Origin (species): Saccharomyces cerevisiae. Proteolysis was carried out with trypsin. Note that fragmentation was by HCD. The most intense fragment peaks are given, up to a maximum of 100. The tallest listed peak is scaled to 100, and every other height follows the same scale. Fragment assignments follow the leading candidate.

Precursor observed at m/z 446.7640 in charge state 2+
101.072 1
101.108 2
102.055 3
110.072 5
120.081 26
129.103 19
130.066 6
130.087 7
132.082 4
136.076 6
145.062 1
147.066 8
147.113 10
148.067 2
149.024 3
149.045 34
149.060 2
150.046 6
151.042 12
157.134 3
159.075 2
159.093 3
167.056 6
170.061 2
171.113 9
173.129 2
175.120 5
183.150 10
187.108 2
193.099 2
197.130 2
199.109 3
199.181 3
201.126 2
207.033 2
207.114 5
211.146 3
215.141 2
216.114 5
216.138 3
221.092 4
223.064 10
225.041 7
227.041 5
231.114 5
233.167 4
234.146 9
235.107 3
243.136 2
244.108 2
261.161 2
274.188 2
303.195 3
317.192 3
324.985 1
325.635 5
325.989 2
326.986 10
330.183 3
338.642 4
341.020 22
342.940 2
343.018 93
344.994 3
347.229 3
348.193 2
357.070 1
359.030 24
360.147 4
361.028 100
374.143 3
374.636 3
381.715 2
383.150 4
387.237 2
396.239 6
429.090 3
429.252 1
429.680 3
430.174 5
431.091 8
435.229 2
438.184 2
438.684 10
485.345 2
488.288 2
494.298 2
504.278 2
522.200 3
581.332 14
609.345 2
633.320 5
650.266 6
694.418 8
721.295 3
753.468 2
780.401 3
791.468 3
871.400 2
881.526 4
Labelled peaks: 120.081 -> imm(F); 129.103 -> y1-H2O; 581.332 -> y5; 147.113 -> y1; 234.146 -> y2; 171.113 -> a2; 694.418 -> y6; 130.087 -> y1-NH3; 396.239 -> y7++; 347.229 -> y3; 199.109 -> b2; 216.138 -> y2-H2O; 791.468 -> y7; 494.298 -> y4; 101.108 -> imm(K); 387.237 -> y7-H2O++
Ranking:
- TPISFISK - confident, 98%
PTMs: none
Calculated monoisotopic mass: 891.5066 Da
Explained intensity: 18%
Bonds covered: 7 of 7
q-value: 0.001
Protein's organism: Saccharomyces cerevisiae
Precursor neutral mass: 891.513 Da
Cleavage: one end was not made by the enzyme
Order not shown by the fragments: none